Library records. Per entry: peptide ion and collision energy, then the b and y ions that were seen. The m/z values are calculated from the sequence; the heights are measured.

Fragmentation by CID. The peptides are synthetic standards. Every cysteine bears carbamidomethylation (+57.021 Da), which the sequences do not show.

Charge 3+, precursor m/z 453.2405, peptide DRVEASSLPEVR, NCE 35
	858.468/77 <y8>
	858.432/77 <b8>
	787.431/3 <y7>
	745.348/112 <b7>
	700.399/12 <y6>
	658.315/33 <b6>
	621.844/4 <y11^2>
	613.367/21 <y5>
	592.301/7 <b11^2>
	571.283/17 <b5>
	543.793/9 <y10^2>
	542.767/15 <b10^2>
	500.283/999 <y4>
	500.246/999 <b4>
	494.259/3 <y9^2>
	478.246/16 <b9^2>
	429.738/435 <y8^2>
	429.719/435 <b8^2>
	403.230/22 <y3>
	394.219/13 <y7^2>
	373.177/27 <b7^2>
	371.204/9 <b3>
	350.703/16 <y6^2>
	329.661/18 <b6^2>
	307.187/31 <y5^2>
	286.145/9 <b5^2>
	274.187/25 <y2>
	272.135/9 <b2>
	250.645/223 <y4^2>
	250.627/223 <b4^2>
	202.119/4 <y3^2>
	186.106/8 <b3^2>
	175.119/8 <y1>
	137.597/1 <y2^2>

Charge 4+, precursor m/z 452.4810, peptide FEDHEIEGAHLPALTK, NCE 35
	1278.705/2 <y12>
	1278.575/2 <b11>
	1165.491/1 <b10>
	1036.579/1 <y10>
	1028.432/28 <b9>
	957.395/2 <b8>
	907.536/1 <y9>
	900.373/6 <b7>
	780.378/59 <b14^2>
	779.477/5 <y7>
	771.331/24 <b6>
	723.836/55 <b13^2>
	708.386/2 <y13^2>
	658.247/36 <b5>
	642.419/67 <y6>
	639.856/185 <y12^2>
	639.791/185 <b11^2>
	583.249/759 <b10^2>
	575.335/140 <y11^2>
	554.270/461 <b15^3>
	553.949/461 <y15^3>
	529.334/669 <y5>
	529.204/669 <b4>
	520.588/1 <b14^3>
	518.793/179 <y10^2>
	514.720/6 <b9^2>
	510.935/999 <y14^3>
	482.893/7 <b13^3>
	479.201/5 <b8^2>
	459.214/2 <b12^3>
	454.272/2 <y9^2>
	432.282/36 <y4>
	426.907/358 <y12^3>
	426.863/358 <b11^3>
	425.761/11 <y8^2>
	392.145/5 <b3>
	390.242/66 <y7^2>
	389.168/280 <b10^3>
	386.169/23 <b6^2>
	383.892/27 <y11^3>
	361.245/17 <y3>
	346.198/2 <y10^3>
	329.627/55 <b5^2>
	321.713/60 <y6^2>
	303.184/2 <y9^3>
	284.176/1 <y8^3>
	277.118/72 <b2>
	265.171/240 <y5^2>
	265.106/240 <b4^2>
	260.497/3 <y7^3>
	248.160/24 <y2>
	181.126/1 <y3^2>
	147.113/6 <y1>

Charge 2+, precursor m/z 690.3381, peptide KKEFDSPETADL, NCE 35
	1251.574/29 <y11>
	1248.574/11 <b11>
	1133.547/78 <b10>
	1123.479/15 <y10>
	1062.510/62 <b9>
	994.436/21 <y9>
	961.463/126 <b8>
	847.368/7 <y8>
	832.420/14 <b7>
	735.367/141 <b6>
	732.341/143 <y7>
	648.335/230 <b5>
	645.309/138 <y6>
	624.791/999 <b11^2>
	567.277/170 <b10^2>
	548.256/5 <y5>
	533.308/30 <b4>
	531.759/59 <b9^2>
	481.235/12 <b8^2>
	419.214/21 <y4>
	386.240/13 <b3>
	368.187/11 <b6^2>
	318.166/8 <y3>
	257.197/10 <b2>
	247.129/35 <y2>

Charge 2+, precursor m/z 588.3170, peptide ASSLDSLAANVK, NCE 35
	1104.589/5 <y11>
	1029.521/132 <b11>
	1017.557/230 <y10>
	930.525/265 <y9>
	930.453/265 <b10>
	817.441/999 <y8>
	816.410/221 <b9>
	745.373/245 <b8>
	702.414/513 <y7>
	674.336/262 <b7>
	615.382/273 <y6>
	561.251/132 <b6>
	552.798/77 <y11^2>
	509.282/284 <y10^2>
	502.298/879 <y5>
	474.219/218 <b5>
	465.766/19 <y9^2>
	431.261/658 <y4>
	409.224/7 <y8^2>
	360.224/442 <y3>
	359.193/83 <b4>
	351.711/1 <y7^2>
	308.195/1 <y6^2>
	246.181/121 <y2>
	246.108/121 <b3>

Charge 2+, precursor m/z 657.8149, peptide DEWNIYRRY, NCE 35
	1199.596/1 <y8>
	1133.549/1 <b8>
	1070.553/1 <y7>
	977.448/30 <b7>
	884.474/4 <y6>
	821.346/4 <b6>
	770.431/4 <y5>
	658.283/2 <b5>
	657.347/1 <y4>
	600.301/999 <y8^2>
	567.278/64 <b8^2>
	545.199/42 <b4>
	535.780/560 <y7^2>
	494.283/10 <y3>
	489.227/4 <b7^2>
	442.741/13 <y6^2>
	431.156/25 <b3>
	385.719/12 <y5^2>
	338.182/27 <y2>
	329.177/3 <y4^2>
	245.077/15 <b2>